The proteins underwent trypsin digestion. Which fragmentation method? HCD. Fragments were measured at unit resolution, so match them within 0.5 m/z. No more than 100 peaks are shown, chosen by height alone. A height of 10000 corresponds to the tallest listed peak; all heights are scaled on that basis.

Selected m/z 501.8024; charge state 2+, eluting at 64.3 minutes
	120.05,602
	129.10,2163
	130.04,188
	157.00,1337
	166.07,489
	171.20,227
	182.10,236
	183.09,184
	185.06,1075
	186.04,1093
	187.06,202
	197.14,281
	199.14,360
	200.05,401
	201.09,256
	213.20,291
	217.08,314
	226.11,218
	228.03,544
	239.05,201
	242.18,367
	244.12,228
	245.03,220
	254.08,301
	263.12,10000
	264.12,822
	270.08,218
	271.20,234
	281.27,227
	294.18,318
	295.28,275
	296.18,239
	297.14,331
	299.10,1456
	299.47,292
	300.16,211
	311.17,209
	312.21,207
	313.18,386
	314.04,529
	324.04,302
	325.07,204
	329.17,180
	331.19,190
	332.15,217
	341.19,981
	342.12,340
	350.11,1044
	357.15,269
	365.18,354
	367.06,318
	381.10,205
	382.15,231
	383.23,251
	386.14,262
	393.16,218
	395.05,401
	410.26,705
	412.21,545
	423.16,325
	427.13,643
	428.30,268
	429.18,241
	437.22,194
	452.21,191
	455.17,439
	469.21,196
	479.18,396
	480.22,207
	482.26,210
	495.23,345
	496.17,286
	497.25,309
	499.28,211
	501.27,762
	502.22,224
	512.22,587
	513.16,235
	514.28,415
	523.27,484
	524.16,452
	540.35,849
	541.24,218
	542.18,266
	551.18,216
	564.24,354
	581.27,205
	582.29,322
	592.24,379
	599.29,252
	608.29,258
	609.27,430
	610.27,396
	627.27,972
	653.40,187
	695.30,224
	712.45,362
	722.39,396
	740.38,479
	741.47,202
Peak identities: 166.07: y1, 263.12: y2, 350.11: y3, 242.18: b2, 313.18: b3, 540.35: b5, 653.40: b6, 740.38: b7, 332.15: y3-18, 523.27: b5-17, 722.39: b7-18, 120.05: Imm-F, 541.24: b5 M+1, 741.47: b7 M+1
Best hit: IKANLLSPF
Estimated probability: 0.99
Mods: none
Elemental formula: C48H79N11O12
Calculated monoisotopic mass: 1001.5910 Da
Mass error: -0.7 ppm
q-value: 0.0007
Termini: one end was not made by the enzyme
Order not shown by the fragments: I1-K2, N4-L5